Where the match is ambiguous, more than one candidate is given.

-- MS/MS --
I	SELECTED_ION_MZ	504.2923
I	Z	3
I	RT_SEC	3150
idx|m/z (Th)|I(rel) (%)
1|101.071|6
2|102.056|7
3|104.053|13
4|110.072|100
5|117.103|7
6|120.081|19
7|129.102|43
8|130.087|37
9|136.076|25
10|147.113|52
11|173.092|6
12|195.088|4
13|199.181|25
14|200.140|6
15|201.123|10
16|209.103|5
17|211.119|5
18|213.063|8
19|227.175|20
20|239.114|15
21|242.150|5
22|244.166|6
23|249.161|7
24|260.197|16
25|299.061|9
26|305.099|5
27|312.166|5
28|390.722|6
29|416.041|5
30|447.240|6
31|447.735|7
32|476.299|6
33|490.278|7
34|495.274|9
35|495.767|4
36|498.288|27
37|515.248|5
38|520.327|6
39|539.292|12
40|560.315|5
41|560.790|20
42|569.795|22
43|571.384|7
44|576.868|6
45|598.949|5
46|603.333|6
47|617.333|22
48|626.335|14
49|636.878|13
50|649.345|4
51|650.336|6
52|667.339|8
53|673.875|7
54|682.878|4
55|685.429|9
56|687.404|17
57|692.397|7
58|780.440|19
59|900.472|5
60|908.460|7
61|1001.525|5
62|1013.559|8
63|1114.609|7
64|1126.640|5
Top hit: HTGAVSARNIMLLK, probable
Modifications: none
Elemental formula: C65H115N21O18S
Theoretical neutral mass: 1509.8450 Da
Cleavages seen: 6 of 13
Protein: Cold shock domain-containing protein E1 (Csde1, Q91W50)
Taxon: Mus musculus
Neutral mass: 1509.855 Da
Order taken from the database: G3-N9, I10-M11
What each peak is:
m/z 104.05: imm M
m/z 110.07: imm H
m/z 129.10: y1-H2O
m/z 130.09: y1-NH3
m/z 147.11: y1
m/z 199.18: internal LL-CO
m/z 211.12: a2
m/z 227.18: internal LL
m/z 239.11: b2
m/z 260.20: y2
m/z 447.74: b9 2+
m/z 495.27: b10-H2O 2+
m/z 498.29: precursor-H2O 3+
m/z 560.79: b11-H2O 2+
m/z 569.80: b11 2+
m/z 617.33: b12-H2O 2+
m/z 626.34: b12 2+
m/z 636.88: y12 2+
m/z 673.88: b13-H2O 2+
m/z 682.88: b13 2+
m/z 687.40: y13 2+

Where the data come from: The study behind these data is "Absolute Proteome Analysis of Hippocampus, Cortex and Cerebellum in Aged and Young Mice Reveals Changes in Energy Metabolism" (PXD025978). Biological source: Mus musculus. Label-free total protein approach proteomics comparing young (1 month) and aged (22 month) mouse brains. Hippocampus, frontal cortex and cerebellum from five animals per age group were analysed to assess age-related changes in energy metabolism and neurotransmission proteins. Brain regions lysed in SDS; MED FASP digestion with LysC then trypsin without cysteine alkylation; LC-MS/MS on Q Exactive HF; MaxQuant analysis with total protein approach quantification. Sample details: strain: C57BL/10J; extract: SDS lysate, MED FASP LysC and trypsin digest. Protein cleavage by trypsin. Acquisition: HCD on Q Exactive HF.